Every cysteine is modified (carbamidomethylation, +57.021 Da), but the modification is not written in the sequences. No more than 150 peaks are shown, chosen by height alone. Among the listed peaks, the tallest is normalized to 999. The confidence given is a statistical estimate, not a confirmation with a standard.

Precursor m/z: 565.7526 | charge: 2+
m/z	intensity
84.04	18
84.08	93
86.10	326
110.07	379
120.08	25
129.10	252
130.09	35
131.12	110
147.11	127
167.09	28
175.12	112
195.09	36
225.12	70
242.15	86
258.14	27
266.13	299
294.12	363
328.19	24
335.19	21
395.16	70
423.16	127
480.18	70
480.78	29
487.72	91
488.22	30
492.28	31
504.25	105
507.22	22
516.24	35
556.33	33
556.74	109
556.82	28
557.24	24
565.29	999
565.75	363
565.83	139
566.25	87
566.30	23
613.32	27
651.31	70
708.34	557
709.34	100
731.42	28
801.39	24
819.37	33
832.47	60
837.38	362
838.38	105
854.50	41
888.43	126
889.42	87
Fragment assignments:
* 175.12 = y1
* 504.25 = y4
* 651.31 = y5
* 708.34 = y6
* 837.38 = y7
* 487.72 = y8++
* 516.24 = y9++
* 294.12 = b3
* 423.16 = b4
* 480.18 = b5
* 819.37 = y7-H2O
* 507.22 = y9-H2O++
* 266.13 = a3
* 395.16 = a4
* 556.74 = precursor-H2O++
* 565.75 = precursor++
* 167.09 = internal-GH-CO
* 195.09 = internal-GH
* 84.04 = imm(E-H2O)
* 110.07 = imm(H)
* 120.08 = imm(F)
* 488.22 = y8++ isotope
* 557.24 = precursor-H2O++ isotope
* 566.25 = precursor++ isotope
Proposed sequence: (+42.01)-GGHEGFSNQR
Conf.: secure
Next best: none
Modifications: acetylation on the N-terminus
Elemental formula: C46H67N17O17
Calculated mass: 1129.4901 Da
Mass error: +0.5 ppm
Cleavages seen: 7 of 9
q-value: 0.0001

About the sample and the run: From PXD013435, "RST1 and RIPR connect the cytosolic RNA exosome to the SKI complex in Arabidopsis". The biological material was derived from Arabidopsis thaliana. The sample: strain: Col-0; material: flower buds. enzyme=trypsin. What were the spectra measured on? Q Exactive.